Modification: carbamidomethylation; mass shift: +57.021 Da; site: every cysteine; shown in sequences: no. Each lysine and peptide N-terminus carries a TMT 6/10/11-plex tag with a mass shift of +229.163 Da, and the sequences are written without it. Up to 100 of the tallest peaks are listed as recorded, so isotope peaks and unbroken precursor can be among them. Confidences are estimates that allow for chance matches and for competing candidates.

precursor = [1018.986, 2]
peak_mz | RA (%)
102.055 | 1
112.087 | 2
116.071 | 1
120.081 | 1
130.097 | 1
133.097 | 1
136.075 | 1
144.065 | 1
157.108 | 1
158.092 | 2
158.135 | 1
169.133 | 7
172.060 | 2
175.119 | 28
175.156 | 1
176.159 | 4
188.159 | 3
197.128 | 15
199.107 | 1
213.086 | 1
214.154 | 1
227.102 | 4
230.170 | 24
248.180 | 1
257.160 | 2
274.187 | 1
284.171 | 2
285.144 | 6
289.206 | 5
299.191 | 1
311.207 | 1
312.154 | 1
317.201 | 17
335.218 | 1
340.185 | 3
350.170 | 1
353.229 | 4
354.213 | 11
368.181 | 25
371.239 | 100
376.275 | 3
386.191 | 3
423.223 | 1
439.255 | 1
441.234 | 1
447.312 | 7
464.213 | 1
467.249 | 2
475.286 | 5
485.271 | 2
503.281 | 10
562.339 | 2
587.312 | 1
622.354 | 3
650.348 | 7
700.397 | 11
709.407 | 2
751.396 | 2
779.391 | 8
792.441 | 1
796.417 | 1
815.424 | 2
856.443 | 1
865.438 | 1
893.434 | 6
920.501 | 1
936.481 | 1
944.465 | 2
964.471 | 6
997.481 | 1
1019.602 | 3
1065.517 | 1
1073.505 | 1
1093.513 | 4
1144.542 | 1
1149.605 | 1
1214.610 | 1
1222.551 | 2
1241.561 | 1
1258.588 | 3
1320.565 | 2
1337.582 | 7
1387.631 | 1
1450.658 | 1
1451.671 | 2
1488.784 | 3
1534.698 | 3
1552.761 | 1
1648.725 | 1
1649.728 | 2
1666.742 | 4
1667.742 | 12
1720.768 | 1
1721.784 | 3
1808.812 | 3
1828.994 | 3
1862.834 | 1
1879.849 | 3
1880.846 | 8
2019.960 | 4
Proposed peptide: SWFENAEEDLTDPVR [0.90]
Matched intensity: 69%; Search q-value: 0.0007; Taxon: Nematostella vectensis; Measured neutral mass: 2035.957 Da; Specificity: one end was not made by the enzyme
Identified fragments: 371.239 y3 | 175.119 y1 | 230.170 tag ion | 317.201 b1 | 197.128 internal PV | 700.397 y6 | 354.213 y3-NH3 | 503.281 b2 | 779.391 b4 | 650.348 b3 | 169.133 internal PV-CO | 1337.582 b9 | 893.434 b5 | 964.471 b6 | 475.286 a2 | 289.206 a1 | 353.229 y3-H2O | 1666.742 b12 | 1093.513 b7 | 622.354 a3 | 1534.698 y13 | 1258.588 y11 | 158.092 y1-NH3 | 751.396 a4 | 944.465 y8 | 257.160 y2-NH3 | 815.424 y7 | 1222.551 b8 | 112.087 imm(R-NH3) | 1320.565 b9-NH3 | 485.271 b2-H2O | 120.081 imm(F) | 1387.631 y12 | 865.438 a5 | 936.481 a6 | 1144.542 y10 | 1073.505 y9 | 157.108 y1-H2O | 102.055 imm(E) | 312.154 internal DPV | 1241.561 y11-NH3 | 1065.517 a7 | 587.312 y5 | 274.187 y2 | 213.086 internal DP | 1648.725 b12-H2O | 1720.768 y14 | 1450.658 b10

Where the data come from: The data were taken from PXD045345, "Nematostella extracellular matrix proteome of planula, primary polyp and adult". Sample source (organism): Nematostella vectensis. Conditions of this sample: material: decellularized mesoglea (extracellular matrix). The digesting enzyme was trypsin. Spectrometer: Q Exactive.